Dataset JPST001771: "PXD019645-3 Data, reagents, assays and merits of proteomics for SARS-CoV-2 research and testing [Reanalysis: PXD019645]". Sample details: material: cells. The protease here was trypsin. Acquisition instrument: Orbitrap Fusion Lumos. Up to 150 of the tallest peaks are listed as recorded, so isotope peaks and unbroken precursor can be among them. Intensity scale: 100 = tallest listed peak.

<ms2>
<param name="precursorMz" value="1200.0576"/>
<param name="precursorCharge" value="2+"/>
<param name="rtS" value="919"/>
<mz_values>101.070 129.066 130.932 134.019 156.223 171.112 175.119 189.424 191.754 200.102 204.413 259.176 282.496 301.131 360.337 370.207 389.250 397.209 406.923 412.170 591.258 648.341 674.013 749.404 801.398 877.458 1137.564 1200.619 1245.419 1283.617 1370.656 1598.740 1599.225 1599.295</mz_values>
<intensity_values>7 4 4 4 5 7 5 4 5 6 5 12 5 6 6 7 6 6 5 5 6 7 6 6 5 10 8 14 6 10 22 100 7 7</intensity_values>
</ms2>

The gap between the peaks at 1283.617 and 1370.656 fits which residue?
Between the peaks lies a gap of 87.039, matching serine (S), for which the residue mass is 87.032.

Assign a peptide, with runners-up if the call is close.
LGAQWGGMPMSFQMQTQMLTR
ID confidence: 99%
Runners-up: none

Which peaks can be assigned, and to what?
y1 (175.119), y3 (389.250), y5 (648.341), y6 (749.404), y7 (877.458), y10 (1283.617), y11 (1370.656), y13 (1598.740), b2 (171.112), b4 (370.207), GA internal (129.066), AQ internal (200.102), WGG internal (301.131), PMSFQ internal (591.258), imm Q (101.070)

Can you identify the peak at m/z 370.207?
That's b4 at m/z 370.207, in other words the first 4 residues (LGAQ), charge 1+.

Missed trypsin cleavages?
No missed cleavages.

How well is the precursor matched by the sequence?
The calculated m/z equals 1200.0600; accordingly, the error equals -2.0 ppm.

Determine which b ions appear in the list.
b2 and b4.